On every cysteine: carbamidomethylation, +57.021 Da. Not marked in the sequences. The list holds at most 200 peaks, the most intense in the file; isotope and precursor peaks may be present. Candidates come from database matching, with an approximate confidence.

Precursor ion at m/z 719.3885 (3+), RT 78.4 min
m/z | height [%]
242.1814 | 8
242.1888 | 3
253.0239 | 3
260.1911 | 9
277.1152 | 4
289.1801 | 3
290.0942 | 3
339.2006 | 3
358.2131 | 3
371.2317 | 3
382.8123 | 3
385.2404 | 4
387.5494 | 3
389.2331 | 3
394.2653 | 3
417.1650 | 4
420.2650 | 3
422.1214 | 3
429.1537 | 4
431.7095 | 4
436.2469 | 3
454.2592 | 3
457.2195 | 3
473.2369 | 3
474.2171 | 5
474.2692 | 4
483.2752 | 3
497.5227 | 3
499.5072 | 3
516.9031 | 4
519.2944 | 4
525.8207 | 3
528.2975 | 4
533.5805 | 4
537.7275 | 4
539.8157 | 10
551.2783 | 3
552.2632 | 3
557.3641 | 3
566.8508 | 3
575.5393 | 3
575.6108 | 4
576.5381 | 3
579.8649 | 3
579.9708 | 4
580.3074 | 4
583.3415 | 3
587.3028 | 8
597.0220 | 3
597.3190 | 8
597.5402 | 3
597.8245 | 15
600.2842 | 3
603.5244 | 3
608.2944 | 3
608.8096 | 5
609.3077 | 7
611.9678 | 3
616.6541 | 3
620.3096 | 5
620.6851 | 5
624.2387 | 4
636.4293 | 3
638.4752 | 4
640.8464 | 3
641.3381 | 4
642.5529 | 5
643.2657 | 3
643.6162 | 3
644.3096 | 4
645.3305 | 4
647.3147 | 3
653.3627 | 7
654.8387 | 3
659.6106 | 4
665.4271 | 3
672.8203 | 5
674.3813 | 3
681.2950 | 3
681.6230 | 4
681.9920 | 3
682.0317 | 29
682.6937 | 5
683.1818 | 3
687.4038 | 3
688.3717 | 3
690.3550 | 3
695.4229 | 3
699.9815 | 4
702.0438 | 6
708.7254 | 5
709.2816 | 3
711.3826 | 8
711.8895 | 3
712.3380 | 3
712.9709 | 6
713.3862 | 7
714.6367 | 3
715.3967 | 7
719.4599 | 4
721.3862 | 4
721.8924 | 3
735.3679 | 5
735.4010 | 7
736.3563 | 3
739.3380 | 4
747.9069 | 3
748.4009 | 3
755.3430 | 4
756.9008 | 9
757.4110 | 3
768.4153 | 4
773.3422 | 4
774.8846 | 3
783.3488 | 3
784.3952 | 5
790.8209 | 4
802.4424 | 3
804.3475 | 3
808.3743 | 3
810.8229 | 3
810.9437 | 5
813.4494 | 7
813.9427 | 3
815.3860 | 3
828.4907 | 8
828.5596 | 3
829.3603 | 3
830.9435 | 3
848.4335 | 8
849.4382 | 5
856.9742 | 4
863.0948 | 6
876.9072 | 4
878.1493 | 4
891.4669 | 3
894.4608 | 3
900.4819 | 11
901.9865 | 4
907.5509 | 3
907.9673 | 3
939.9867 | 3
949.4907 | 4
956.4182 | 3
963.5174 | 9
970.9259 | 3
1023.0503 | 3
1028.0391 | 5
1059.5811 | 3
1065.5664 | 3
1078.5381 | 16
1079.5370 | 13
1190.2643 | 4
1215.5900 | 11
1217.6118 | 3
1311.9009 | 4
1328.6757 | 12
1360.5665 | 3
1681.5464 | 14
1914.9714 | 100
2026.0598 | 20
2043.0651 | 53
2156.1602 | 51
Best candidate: LKDSSIALLHDIDAQFEIK
Posterior probability: 0.99
Runners-up: n/a
Formula: C97H158N24O31
Monoisotopic mass: 2155.1525 Da
Bond coverage: 15 of 18
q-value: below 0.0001
Measured neutral mass: 2155.144 Da
Order not fixed by the main ion series: I12-D13, A14-Q15, I18-K19
Labelled peaks:
mz,ion
260.1911,y2 +IK
389.2331,y3 +E
735.4010,y6 +AQF
963.5174,y8 +ID
1078.5381,y9 +D
1215.5900,y10 +H
608.2944,y10^2
1328.6757,y11 +L
721.3862,y12^2 +L
756.9008,y13^2 +A
813.4494,y14^2 +I
856.9742,y15^2 +S
900.4819,y16^2 +S
1914.9714,y17 +D
2043.0651,y18 +K
242.1888,b2 +LK
715.3967,b7
828.4907,b8 +L
539.8157,b10^2 +LH
597.3190,b11^2 +D
711.3826,b13^2 +ID
810.9437,b15^2 +AQ
371.2317,y3-H2O
747.9069,y13-H2O^2
848.4335,y15-NH3^2
891.4669,y16-H2O^2
949.4907,y17-NH3^2
2026.0598,y18-NH3
339.2006,b3-H2O
939.9867,b17-H2O^2
687.4038,a7
713.3862,prec-H2O^3
2156.1602,prec
277.1152,internal FE
385.2404,internal SIAL
711.8895,b13^2 iso1
721.8924,y12^2 iso1
1079.5370,y9 iso1

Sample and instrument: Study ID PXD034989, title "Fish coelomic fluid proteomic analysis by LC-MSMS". Peptides were produced with trypsin as the protease. Mass spectrometer used: timsTOF Pro.